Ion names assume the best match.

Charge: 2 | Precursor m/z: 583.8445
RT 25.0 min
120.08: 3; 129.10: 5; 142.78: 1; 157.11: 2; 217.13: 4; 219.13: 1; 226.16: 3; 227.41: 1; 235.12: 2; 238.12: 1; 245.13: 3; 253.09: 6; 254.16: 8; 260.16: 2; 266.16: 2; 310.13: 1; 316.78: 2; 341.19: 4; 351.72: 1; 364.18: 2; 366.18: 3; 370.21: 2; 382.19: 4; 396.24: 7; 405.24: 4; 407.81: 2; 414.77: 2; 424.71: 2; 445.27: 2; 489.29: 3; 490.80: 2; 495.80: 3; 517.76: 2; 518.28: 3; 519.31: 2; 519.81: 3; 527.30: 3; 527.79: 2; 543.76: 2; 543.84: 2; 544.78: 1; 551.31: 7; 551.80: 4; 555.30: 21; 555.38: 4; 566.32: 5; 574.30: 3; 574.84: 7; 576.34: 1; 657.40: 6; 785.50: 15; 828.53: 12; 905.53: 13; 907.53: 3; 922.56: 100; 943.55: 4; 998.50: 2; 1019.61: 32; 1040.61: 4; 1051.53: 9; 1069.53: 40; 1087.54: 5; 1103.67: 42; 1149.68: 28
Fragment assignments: 260.16 -> y2, 657.40 -> y5, 785.50 -> y6, 922.56 -> y7, 1019.61 -> y8, 245.13 -> b2, 382.19 -> b3, 907.53 -> b7, 905.53 -> y7-NH3, 364.18 -> b3-H2O, 217.13 -> a2, 574.84 -> p-H2O^2+, 235.12 -> internal PH, 266.16 -> internal HK, 519.31 -> internal PHKR, 120.08 -> F immonium
Call: FPHKRLQQL
ID confidence: 0.99
Theoretical neutral mass: 1165.6720 Da; Precursor error: +2.1 ppm; Intensity explained: 42%; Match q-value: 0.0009; Taxon: Homo sapiens; Observed mass: 1165.674 Da

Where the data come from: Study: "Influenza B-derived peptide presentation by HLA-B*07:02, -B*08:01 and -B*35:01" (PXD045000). Source organism: Homo sapiens. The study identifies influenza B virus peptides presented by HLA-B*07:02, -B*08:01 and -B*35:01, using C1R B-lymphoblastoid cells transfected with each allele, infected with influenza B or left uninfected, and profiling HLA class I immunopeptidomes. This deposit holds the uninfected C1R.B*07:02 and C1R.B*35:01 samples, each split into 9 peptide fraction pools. Sample conditions: strain: C1R.B*07:02; material: B-lymphoblastoid cells; genotype: transfected with HLA-B*07:02; treatment: uninfected; extract: HLA class I peptides immunopurified with W6/32 antibody; fraction: pool 4. Prep note: protease digestion skipped. Spectrometer: Q Exactive.